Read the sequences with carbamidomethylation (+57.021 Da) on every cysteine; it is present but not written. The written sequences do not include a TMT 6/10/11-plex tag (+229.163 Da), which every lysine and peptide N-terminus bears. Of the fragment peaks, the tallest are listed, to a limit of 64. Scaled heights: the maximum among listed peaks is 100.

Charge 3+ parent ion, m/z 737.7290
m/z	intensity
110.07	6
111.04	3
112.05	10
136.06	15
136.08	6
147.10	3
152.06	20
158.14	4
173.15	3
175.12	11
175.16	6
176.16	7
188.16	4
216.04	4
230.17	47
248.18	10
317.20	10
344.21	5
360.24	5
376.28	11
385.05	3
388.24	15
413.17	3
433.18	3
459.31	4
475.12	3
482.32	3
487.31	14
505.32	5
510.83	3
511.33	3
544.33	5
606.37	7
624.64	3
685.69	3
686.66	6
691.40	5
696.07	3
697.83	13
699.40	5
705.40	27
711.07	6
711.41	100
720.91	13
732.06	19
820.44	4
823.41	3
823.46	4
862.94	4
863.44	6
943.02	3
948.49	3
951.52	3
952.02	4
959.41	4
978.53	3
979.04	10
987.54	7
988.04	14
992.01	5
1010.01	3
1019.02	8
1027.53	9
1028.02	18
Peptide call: SAVGFEY(ph)QGKTEK
Confidence: 0.99
Could also be: -
Calculated mass: 2210.1593 Da
Precursor mass error: +2.7 ppm
Bonds covered: 11 of 12
Protein match: Src substrate cortactin (CTTN, Q14247)
Protein's organism: Homo sapiens
Precursor neutral mass: 2210.165 Da
Residues whose order the peaks leave open: Y7-Q8
Assignments:
136.08: immonium Y
216.04: immonium Y(ph)
230.17: intact tag
317.20: b1
360.24: a2
376.28: y1
388.24: b2
459.31: a3
482.32: y4 2+
487.31: b3
505.32: y2
510.83: y5 2+
511.33: y5 2+ isotope
544.33: b4
606.37: y3
691.40: b5
732.06: precursor-NH3 3+
820.44: b6
862.94: y10 2+
863.44: y10 2+ isotope

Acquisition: The sample comes from Homo sapiens. Recorded for this sample: strain: patient-derived xenograft line GBM22; material: glioblastoma xenograft tumour tissue; health: glioblastoma; method: TMT6plex labelling. The protease used was trypsin. Precursor fragmentation: HCD.